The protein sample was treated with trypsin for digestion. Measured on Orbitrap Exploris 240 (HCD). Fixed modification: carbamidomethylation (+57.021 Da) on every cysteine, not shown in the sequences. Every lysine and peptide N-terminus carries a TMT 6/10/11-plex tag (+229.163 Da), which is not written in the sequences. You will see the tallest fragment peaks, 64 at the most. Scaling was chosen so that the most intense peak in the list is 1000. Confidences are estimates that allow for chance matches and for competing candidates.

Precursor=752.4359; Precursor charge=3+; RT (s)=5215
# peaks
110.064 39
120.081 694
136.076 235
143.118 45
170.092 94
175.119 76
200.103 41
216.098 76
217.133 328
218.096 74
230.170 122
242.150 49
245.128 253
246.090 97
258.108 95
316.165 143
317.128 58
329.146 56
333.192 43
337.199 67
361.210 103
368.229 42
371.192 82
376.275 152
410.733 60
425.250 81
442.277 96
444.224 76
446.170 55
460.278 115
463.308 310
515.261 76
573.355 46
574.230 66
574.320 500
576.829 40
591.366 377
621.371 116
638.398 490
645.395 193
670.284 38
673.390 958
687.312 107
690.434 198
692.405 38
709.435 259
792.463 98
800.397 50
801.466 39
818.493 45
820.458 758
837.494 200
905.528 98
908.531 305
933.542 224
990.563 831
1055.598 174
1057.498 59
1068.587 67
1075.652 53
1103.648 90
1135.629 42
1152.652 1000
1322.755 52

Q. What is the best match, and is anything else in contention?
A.
1. MVNVFLGIPFAQAPVGPLR [99%]

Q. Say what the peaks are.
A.
1152.652: y11+
673.390: b4+
990.563: b7+
820.458: b5+
120.081: imm F
574.320: b3+
638.398: y6+
217.133: internal PF-CO
908.531: y9+
709.435: y7+
245.128: internal PF
933.542: b6+
837.494: y8+
645.395: a4+
1055.598: y10+
316.165: internal PFA
230.170: tag ion
621.371: y6-NH3+
460.278: b2+
361.210: b1+
792.463: a5+
442.277: y4+
1103.648: b8+
425.250: y4-NH3+
444.224: internal PFAQ
515.261: internal PFAQA
175.119: y1+
410.733: y8-NH3++
1075.652: a8+
1322.755: y13+
1135.629: y11-NH3+
368.229: y3-NH3+
200.103: internal AQ
576.829: y11++
692.405: y7-NH3+

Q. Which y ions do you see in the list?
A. y1, y4, y6, y7, y8, y9, y10, y11 and y13.